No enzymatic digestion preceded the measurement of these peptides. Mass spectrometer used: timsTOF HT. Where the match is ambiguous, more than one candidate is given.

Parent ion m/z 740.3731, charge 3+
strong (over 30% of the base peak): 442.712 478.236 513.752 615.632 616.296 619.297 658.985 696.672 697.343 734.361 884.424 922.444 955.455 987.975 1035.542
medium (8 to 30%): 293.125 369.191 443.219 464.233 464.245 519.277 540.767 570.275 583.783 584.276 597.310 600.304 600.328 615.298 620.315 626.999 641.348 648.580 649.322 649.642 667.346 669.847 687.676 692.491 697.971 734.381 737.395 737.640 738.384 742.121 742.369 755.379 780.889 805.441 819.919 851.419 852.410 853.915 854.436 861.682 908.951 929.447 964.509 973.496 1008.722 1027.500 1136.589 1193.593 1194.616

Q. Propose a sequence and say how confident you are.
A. AQRADVGGEAAGTAINHSHMLL (secure, 99%)

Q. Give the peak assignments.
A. 369.191 = y6++, 442.712 = b9++, 478.236 = b10++, 513.752 = b11++, 583.783 = b13-H2O++, 584.276 = b13-NH3++, 597.310 = y11++, 619.297 = b14-H2O++, 734.361 = p-H2O+++, 755.379 = b8+, 780.889 = y16-H2O++, 851.419 = y7+, 853.915 = b18++, 884.424 = b9+, 922.444 = b19++, 955.455 = b10+, 964.509 = y8+, 987.975 = b20++, 1035.542 = y9+, 1136.589 = y10+

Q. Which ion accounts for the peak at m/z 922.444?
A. What appears at m/z 922.444 is b19++, namely the first 19 residues (AQRADVGGEAAGTAINHSH), charge 2+.

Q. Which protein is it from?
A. BTB/POZ domain-containing protein 17 (Btbd17, Q9DB72), residues 29 to 50.

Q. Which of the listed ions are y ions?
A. y6, y7, y8, y9, y10 and y11.

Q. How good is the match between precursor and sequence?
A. The m/z calculates to 740.3710, so the error is +2.8 ppm.